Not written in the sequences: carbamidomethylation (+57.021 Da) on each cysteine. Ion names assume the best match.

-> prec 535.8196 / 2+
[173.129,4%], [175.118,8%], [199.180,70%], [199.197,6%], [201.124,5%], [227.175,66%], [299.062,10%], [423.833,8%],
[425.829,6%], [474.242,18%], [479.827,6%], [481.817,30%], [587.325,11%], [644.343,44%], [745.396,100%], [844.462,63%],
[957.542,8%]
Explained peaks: 175.118 = y1+ +R, 474.242 = y4+ +ANN, 587.325 = y5+ +I, 644.343 = y6+ +G, 745.396 = y7+ +T, 844.462 = y8+ +V, 957.542 = y9+ +L, 227.175 = b2+ +IL, 199.180 = a2+, 173.129 = internal-VT-CO, 201.124 = internal-VT
Matches: {"ILVTGIANNR": "firm"}
Mods: none
Monoisotopic mass: 1069.6244 Da
Explained intensity: 86%
Measured neutral mass: 1069.625 Da
Order not shown by the fragments: A7-N9

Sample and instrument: The peptides come from proteins digested with trypsin. The data come from Q Exactive.